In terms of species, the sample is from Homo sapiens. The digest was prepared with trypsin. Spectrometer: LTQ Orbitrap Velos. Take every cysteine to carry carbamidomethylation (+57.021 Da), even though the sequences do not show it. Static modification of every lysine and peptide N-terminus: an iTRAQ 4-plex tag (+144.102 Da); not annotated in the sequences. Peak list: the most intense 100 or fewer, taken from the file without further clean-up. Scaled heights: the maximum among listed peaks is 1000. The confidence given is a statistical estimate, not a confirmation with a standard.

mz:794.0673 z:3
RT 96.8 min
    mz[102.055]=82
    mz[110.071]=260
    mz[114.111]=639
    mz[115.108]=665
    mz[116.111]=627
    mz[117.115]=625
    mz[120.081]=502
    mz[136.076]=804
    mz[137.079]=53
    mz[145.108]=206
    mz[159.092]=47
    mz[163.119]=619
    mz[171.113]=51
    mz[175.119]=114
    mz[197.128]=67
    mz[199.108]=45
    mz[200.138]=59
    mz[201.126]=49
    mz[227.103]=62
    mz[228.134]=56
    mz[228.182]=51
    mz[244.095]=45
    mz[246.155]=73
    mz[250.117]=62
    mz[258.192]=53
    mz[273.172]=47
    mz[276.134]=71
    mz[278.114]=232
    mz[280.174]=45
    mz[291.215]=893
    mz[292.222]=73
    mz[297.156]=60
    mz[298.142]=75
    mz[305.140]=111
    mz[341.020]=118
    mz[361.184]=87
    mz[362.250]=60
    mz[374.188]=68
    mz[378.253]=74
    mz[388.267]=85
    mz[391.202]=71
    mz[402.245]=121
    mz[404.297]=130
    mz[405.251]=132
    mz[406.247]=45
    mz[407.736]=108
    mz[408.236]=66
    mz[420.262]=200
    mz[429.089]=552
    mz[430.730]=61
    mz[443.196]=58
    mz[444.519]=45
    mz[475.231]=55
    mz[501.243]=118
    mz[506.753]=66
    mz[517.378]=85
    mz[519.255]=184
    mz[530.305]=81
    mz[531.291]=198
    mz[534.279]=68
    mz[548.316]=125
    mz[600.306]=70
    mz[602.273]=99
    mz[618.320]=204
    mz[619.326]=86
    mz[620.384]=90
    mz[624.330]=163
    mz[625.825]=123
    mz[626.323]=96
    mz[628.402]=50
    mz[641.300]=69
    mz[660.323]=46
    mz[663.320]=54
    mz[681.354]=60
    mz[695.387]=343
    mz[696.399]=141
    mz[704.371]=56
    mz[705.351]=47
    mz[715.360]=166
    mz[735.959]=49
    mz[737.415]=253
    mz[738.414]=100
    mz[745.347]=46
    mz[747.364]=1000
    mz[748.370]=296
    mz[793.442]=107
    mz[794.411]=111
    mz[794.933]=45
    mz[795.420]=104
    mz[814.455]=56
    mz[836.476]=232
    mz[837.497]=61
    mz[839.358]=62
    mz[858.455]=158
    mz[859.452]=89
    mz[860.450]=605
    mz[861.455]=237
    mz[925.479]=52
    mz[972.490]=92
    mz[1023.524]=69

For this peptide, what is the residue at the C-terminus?
Lysine (K)

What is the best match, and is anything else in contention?
TDGTVEIYNLSANYFQEK, 99%

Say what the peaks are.
102.06 imm. E
114.11 reporter
115.11 reporter
116.11 reporter
117.12 reporter
120.08 imm. F
136.08 imm. Y
137.08 imm. Y iso1
145.11 tag ion
200.14 internal NL-CO
201.13 internal TV
228.13 internal NL
246.16 b(1)
250.12 internal YN-CO
276.13 internal FQ
278.11 internal YN
291.22 y(1)
292.22 y(1) iso1
361.18 b(2)
402.25 y(2)-H2O
420.26 y(2)
501.24 b(4)-H2O
519.26 b(4)
530.31 y(3)-H2O
531.29 y(3)-NH3
548.32 y(3)
600.31 b(5)-H2O
618.32 b(5)
619.33 b(5) iso1
695.39 y(4)
747.36 b(6)
748.37 b(6) iso1
858.46 y(5)
859.45 y(5) iso1
860.45 b(7)
861.46 b(7) iso1
972.49 y(6)
1023.52 b(8)

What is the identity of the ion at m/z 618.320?
The identity of the m/z 618.320 peak is b(5): the first 5 residues (TDGTV), charge 1+.

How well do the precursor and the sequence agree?
The deviation from the calculated m/z of 794.0685 is -1.6 ppm.

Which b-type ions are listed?
b1, b2, b4, b5, b6, b7 and b8.

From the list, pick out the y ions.
y1, y2, y3, y4, y5 and y6.